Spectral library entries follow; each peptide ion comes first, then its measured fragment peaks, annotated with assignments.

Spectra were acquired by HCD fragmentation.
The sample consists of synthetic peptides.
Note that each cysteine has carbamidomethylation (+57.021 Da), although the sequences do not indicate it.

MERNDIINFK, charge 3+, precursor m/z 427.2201
120.081,9 "immonium F"
129.102,13 "y(1)-H2O"
130.086,4 "y(1)-NH3"
147.113,14 "y(1)"
159.076,3
185.165,4
197.128,15
201.123,4
213.160,5
215.139,9
225.123,4
228.134,7 "IN internal"
233.095,6 "a(2)"
234.123,4
261.090,3 "b(2)"
261.158,5 "y(4)²⁺"
276.170,3 "y(2)-H2O"
294.181,17 "y(2)"
299.632,8
303.202,7
305.176,4
305.676,7
312.155,4
315.121,4 "b(5)-NH3²⁺"
323.634,41 "b(5)²⁺"
357.665,4
365.182,3
366.179,41
366.909,3
380.174,3 "b(6)²⁺"
384.196,3
391.196,7 "y(3)-NH3"
399.230,13
405.546,3
408.224,32 "y(3)"
411.219,28
415.209,2
421.544,6 "precursor-NH3³⁺"
450.271,6
451.274,11
504.279,2 "y(4)-NH3"
510.285,27 "y(8)²⁺"
515.220,12 "ERND internal"
521.308,85 "y(4)"
521.796,3
531.233,3 "b(4)"
543.314,5
565.801,12 "y(9)-H2O²⁺"
574.806,100 "y(9)²⁺"
579.799,5
600.307,3
601.813,3
608.341,7
609.343,19
610.346,35
628.305,4
629.235,6 "b(5)-NH3"
634.392,9 "y(5)"
642.381,6
646.261,62 "b(5)"
741.393,3
742.319,3 "b(6)-NH3"
759.345,17 "b(6)"
855.434,4
Est. probability: 99%

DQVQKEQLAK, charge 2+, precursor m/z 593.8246
129.102,22 "y(1)-H2O"
130.086,9 "y(1)-NH3"
133.060,8
147.113,32 "y(1)"
147.424,6
216.098,4 "a(2)"
218.150,27 "y(2)"
226.081,4 "b(2)-H2O"
227.066,11 "b(2)-NH3"
244.093,86 "b(2)"
277.868,3
283.856,4
319.919,4
321.247,4
331.233,6 "y(3)"
343.161,30 "b(3)"
360.189,5
420.647,5
432.331,4
451.750,4
459.293,10 "y(4)"
471.220,7 "b(4)"
472.281,38 "y(8)²⁺"
485.255,9 "b(8)²⁺"
520.771,8 "b(9)²⁺"
527.306,9 "y(9)-H2O²⁺"
527.799,26 "y(9)-NH3²⁺"
528.912,3
536.311,80 "y(9)²⁺"
536.766,10
539.740,12
540.234,4
541.795,4
562.282,4
570.321,4 "y(5)-H2O"
571.782,4
576.307,10
576.799,8
584.277,21
584.828,28
585.314,100 "precursor-NH3²⁺"
588.336,19 "y(5)"
588.789,4
590.020,4
621.811,3
659.666,3
696.734,3
716.430,30 "y(6)"
728.356,9 "b(6)"
740.840,4
797.449,4
826.479,5 "y(7)-H2O"
827.462,8 "y(7)-NH3"
837.543,4
840.286,4
844.488,56 "y(7)"
852.773,3
856.416,9 "b(7)"
865.247,3
943.559,45 "y(8)"
969.499,22 "b(8)"
1040.535,23 "b(9)"
1077.033,3
1090.549,4
Est. probability: 99%